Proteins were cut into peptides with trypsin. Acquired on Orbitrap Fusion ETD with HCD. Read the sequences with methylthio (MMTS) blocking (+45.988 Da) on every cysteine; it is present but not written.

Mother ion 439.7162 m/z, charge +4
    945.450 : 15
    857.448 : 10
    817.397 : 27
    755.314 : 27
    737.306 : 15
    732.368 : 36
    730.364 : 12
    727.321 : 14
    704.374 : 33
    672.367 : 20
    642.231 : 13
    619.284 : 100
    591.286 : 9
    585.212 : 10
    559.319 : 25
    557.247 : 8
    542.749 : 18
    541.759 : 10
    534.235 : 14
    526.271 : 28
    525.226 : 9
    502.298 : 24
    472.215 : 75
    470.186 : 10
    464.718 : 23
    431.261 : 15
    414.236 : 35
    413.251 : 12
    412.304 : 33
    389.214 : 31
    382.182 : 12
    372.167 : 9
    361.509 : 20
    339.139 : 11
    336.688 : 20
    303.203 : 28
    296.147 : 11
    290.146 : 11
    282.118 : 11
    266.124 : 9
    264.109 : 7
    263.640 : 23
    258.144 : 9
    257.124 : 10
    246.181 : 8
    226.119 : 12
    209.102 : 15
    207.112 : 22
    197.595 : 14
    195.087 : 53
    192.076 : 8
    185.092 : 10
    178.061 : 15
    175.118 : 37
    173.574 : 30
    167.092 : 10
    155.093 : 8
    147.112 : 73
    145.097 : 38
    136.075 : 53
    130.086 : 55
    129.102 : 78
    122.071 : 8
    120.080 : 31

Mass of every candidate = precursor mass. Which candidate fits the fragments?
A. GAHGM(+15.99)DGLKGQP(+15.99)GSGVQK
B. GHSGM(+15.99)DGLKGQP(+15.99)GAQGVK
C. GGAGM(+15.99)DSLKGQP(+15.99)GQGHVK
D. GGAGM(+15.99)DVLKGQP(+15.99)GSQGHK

B, GHSGM(+15.99)DGLKGQP(+15.99)GAQGVK. Matched b and y ions per candidate: 7 for A, 14 for B, 2 for C and 1 for D.

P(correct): 90%
Explained peaks: y1 at 147.112, y2 at 246.181, y3 at 303.203, y4 at 431.261, y5 at 502.298, y6 at 559.319, y7 at 672.367, y7^2 at 336.688, y9 at 857.448, b2 at 195.087, b3 at 282.118, b4 at 339.139, b11^2 at 542.749, b15^2 at 727.321, y1-H2O at 129.102, y1-NH3 at 130.086, y4-H2O at 413.251, y4-NH3 at 414.236, b3-H2O at 264.109, b11-NH3^2 at 534.235, a2 at 167.092, internal-GAQ at 257.124